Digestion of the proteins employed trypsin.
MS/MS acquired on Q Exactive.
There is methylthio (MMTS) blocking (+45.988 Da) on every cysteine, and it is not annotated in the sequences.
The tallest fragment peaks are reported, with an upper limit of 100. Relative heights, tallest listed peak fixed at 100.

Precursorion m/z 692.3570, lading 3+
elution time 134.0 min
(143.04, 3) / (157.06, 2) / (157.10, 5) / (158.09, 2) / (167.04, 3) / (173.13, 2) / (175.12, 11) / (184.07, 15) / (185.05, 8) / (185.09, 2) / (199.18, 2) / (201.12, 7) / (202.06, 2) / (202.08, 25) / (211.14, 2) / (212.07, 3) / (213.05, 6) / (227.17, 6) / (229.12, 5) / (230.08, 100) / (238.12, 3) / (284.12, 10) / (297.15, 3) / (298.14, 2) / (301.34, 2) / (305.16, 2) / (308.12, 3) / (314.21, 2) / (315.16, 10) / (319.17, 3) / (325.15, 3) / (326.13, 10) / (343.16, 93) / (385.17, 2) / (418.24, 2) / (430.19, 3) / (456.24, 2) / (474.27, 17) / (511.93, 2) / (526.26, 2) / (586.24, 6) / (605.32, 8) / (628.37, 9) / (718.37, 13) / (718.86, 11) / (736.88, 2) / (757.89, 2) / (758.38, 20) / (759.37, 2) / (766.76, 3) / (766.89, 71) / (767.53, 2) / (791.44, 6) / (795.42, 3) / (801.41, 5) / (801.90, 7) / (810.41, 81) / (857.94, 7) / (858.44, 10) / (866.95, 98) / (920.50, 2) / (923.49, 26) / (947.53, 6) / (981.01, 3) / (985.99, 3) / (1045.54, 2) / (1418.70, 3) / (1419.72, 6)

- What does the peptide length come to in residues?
  Its length is 18 residues.

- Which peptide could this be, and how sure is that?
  {"NDILSPPEFDRYPLVGSR": "99%"}

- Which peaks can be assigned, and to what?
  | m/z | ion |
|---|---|
| 175.12 | y1 |
| 319.17 | y3 |
| 418.24 | y4 |
| 628.37 | y6 |
| 791.44 | y7 |
| 947.53 | y8 |
| 474.27 | y8^2 |
| 605.32 | y10^2 |
| 718.37 | y12^2 |
| 766.89 | y13^2 |
| 810.41 | y14^2 |
| 866.95 | y15^2 |
| 923.49 | y16^2 |
| 981.01 | y17^2 |
| 230.08 | b2 |
| 343.16 | b3 |
| 456.24 | b4 |
| 158.09 | y1-NH3 |
| 1045.54 | y9-NH3 |
| 1418.70 | y12-NH3 |
| 757.89 | y13-H2O^2 |
| 758.38 | y13-NH3^2 |
| 801.41 | y14-H2O^2 |
| 857.94 | y15-H2O^2 |
| 858.44 | y15-NH3^2 |
| 212.07 | b2-H2O |
| 213.05 | b2-NH3 |
| 325.15 | b3-H2O |
| 326.13 | b3-NH3 |
| 202.08 | a2 |
| 315.16 | a3 |
| 157.10 | int(VG) |
| 173.13 | int(LS-CO) |
| 185.09 | int(SP) |
| 199.18 | int(IL-CO) |
| 201.12 | int(LS) |
| 211.14 | int(PL) |
| 227.17 | int(IL) |
| 229.12 | int(DI) |
| 314.21 | int(ILS) |
| 801.90 | y14-H2O^2 iso1 |

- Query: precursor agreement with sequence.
  The error is +0.4 ppm, given a calculated m/z of 692.3567.

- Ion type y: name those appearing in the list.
  y1, y3, y4, y6, y7, y8, y10, y12, y13, y14, y15, y16 and y17.

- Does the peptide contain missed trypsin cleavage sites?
  The missed-cleavage count is 1, with no cut after R11.